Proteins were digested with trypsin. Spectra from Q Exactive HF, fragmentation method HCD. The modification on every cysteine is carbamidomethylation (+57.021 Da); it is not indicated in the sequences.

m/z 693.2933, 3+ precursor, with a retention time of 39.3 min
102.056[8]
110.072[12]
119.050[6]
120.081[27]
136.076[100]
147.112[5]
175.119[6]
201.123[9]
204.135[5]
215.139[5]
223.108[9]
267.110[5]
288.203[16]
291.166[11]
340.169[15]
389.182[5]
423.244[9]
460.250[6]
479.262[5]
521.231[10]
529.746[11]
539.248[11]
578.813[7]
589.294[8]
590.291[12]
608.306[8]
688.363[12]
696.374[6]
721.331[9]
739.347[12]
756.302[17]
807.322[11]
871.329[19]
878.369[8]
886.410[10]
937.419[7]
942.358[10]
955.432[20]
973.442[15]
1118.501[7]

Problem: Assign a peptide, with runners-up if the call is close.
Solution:
#1 EIVHEMFSYADGCTM(+15.99)SGK (confidence 99%)

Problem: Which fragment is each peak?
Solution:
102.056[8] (a1+)
110.072[12] (immonium H)
119.050[6] (n/a)
120.081[27] (immonium F)
136.076[100] (immonium Y)
147.112[5] (y1+)
175.119[6] (n/a)
201.123[9] (n/a)
204.135[5] (y2+)
215.139[5] (a2+)
223.108[9] (n/a)
267.110[5] (internal HE)
288.203[16] (n/a)
291.166[11] (y3+)
340.169[15] (n/a)
389.182[5] (n/a)
423.244[9] (n/a)
460.250[6] (n/a)
479.262[5] (b4+)
521.231[10] (y5-H2O+)
529.746[11] (n/a)
539.248[11] (y5+)
578.813[7] (n/a)
589.294[8] (n/a)
590.291[12] (b5-H2O+)
608.306[8] (b5+)
688.363[12] (n/a)
696.374[6] (n/a)
721.331[9] (b6-H2O+)
739.347[12] (b6+)
756.302[17] (y7+)
807.322[11] (n/a)
871.329[19] (y8+)
878.369[8] (y9-CH4SO+)
886.410[10] (b7+)
937.419[7] (n/a)
942.358[10] (y9+)
955.432[20] (b8-H2O+)
973.442[15] (b8+)
1118.501[7] (b9-H2O+)

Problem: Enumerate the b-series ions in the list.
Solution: b4, b5, b6, b7 and b8.

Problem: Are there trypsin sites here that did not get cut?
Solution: No, none.

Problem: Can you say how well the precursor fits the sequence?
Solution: That is an error of -0.5 ppm, since the calculated m/z is 693.2936.

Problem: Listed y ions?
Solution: y1, y2, y3, y5, y7, y8 and y9.